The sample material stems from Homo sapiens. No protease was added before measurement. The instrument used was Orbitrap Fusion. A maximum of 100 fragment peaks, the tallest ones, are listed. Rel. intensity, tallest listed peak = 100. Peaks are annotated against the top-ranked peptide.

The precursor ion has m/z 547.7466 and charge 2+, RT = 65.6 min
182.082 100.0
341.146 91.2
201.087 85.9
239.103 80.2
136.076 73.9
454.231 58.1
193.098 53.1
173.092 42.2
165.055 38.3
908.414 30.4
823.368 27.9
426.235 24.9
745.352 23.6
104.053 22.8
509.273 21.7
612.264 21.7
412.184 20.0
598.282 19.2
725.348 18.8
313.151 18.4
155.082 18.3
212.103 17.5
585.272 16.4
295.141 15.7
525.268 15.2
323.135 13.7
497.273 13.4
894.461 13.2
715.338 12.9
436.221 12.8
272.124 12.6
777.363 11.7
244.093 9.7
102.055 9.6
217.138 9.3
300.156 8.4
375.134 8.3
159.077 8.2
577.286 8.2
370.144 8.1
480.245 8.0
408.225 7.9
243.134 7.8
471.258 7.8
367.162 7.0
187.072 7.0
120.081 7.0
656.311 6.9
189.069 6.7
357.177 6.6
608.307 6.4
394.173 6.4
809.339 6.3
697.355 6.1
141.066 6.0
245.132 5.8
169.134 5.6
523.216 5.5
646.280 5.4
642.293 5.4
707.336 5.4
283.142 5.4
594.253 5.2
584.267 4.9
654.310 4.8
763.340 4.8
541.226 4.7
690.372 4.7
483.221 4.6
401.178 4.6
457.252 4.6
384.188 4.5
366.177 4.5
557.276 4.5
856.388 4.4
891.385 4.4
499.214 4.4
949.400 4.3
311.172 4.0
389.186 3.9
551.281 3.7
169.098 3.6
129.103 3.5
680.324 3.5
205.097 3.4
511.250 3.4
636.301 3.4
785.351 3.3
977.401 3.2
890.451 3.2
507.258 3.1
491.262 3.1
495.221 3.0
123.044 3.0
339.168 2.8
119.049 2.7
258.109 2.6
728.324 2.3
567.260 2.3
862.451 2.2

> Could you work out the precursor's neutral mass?
Evaluating 2 × (m/z − 1.00728) gives 1093.479 Da.

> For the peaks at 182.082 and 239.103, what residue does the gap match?
The difference is 57.021, which corresponds to glycine (G), residue mass 57.021.

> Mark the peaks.
y1 +Y	182.082
y2 +G	239.103
y3 +M	370.144
y8	823.368
b2 +AE	201.087
b3 +A	272.124
b6 +PGG	483.221
b7 +E	612.264
b8 +L	725.348
b9 +M	856.388
b7-H2O	594.253
b8-H2O	707.336
a2	173.092
a7	584.267
a8	697.355
internal-PGG	212.103
internal-GGE	244.093
internal-APGG	283.142
internal-GEL	300.156
internal-PGGE	341.146
internal-GGEL	357.177
internal-PGGEL	454.231
internal-PGGELM	585.272
imm E	102.055
imm M	104.053
imm Y	136.076

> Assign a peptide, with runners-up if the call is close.
AEAPGGELMGY (0.99)